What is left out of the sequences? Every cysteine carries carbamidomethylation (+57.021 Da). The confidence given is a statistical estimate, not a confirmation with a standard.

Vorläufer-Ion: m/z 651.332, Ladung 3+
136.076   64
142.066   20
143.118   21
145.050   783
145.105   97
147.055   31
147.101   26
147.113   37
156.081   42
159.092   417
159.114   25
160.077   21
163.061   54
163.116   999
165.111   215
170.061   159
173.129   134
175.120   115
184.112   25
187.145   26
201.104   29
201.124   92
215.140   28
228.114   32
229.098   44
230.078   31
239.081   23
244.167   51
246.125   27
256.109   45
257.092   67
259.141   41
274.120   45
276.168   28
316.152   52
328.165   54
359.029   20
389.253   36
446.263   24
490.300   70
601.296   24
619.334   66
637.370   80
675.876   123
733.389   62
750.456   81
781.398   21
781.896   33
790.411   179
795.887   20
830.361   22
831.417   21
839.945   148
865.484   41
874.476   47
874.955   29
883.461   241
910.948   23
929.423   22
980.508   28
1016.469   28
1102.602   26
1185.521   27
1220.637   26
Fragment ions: 175.120: y1, 276.168: y2, 389.253: y3, 490.300: y4, 637.370: y5, 750.456: y6, 865.484: y7, 980.508: y8, 619.334: y10++, 675.876: y11++, 733.389: y12++, 790.411: y13++, 839.945: y14++, 883.461: y15++, 274.120: b2, 259.141: y2-NH3, 1220.637: y10-NH3, 781.896: y13-NH3++, 874.955: y15-NH3++, 256.109: b2-H2O, 1185.521: b10-NH3, 246.125: a2, 159.092: Imm-W
Proposed peptide: WSVNDITRDDIFTLTR
Certainty: 90%
Modified residues: none
Chemical formula: C86H134N24O28
Theoretical neutral mass: 1950.9799 Da
Intensity explained: 36%
Bonds covered: 14 of 15
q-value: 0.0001
Protein match: Glutamate synthase (NADPH) large chain (KsCSTR_11170, Q1PYI0)
Order taken from the database: T7-R8

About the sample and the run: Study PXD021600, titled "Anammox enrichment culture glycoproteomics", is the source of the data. The study's record names Candidatus Kuenenia stuttgartensis and Candidatus Brocadia sapporoensis. Experimental condition: material: enrichment culture biomass. Protein cleavage by trypsin. Peptides were fragmented with HCD and the spectra were recorded on Q Exactive.